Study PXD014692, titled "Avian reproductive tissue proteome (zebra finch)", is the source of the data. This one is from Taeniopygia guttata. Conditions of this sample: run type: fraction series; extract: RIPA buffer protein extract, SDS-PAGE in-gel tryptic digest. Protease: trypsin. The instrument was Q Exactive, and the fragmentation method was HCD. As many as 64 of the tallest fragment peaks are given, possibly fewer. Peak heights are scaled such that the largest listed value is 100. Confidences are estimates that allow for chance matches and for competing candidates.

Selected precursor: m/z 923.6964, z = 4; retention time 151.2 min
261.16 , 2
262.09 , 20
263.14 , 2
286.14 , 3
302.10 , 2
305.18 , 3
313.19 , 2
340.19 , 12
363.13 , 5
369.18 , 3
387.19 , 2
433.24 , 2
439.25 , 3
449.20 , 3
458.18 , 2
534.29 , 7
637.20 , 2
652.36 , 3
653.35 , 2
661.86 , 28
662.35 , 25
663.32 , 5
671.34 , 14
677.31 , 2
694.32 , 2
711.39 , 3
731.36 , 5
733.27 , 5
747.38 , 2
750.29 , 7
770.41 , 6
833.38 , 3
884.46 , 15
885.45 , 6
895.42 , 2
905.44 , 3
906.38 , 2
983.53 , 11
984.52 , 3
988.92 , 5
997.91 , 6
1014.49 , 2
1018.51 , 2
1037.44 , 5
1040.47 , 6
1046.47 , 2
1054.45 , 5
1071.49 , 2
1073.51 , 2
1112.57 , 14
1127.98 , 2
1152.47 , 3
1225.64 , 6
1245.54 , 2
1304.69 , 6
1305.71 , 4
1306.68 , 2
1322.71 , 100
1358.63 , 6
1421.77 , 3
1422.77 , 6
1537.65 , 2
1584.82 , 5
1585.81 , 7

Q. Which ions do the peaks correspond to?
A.
y3 +TGK	305.18
y4 +Q	433.24
y5 +T	534.29
y6 +H	671.34
y7 +V	770.41
y8 +N	884.46
y9 +V	983.53
y10 +E	1112.57
y11 +I	1225.64
y12 +P	1322.71
y12++	661.86
y13 +V	1421.77
y13++	711.39
y14 +Y	1584.82
b2 +M(+15.99)N	262.09
b3 +T	363.13
b5 +C(+57.02)N	637.20
b6 +L	750.29
b9 +SSL	1037.44
b10 +D	1152.47
b13 +KQE	1537.65
b18++	997.91
b19++ +I	1054.45
y6-H2O	653.35
y12-H2O	1304.69
b6-NH3	733.27
b18-H2O++	988.92
int YV	263.14
int EGV	286.14
int EDG	302.10
int VNV	313.19
int PIE	340.19
int DGIY	449.20
int PIEVNV	652.36

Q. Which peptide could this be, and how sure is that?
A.
* M(+15.99)NTC(+57.02)NLSSLDKQEGVEDGIYVPIEVNVHTQTGK, 99%

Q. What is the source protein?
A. Gamma-glutamylcyclotransferase (B5FXG3), residues 78 to 110.

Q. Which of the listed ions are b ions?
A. b2, b3, b5, b6, b9, b10, b13, b18 and b19.

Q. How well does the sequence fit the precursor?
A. +1.6 ppm, based on a calculated m/z of 923.6949.

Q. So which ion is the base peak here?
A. The ion y12 accounts for m/z 1322.71: the last 12 residues (PIEVNVHTQTGK), charge 1+.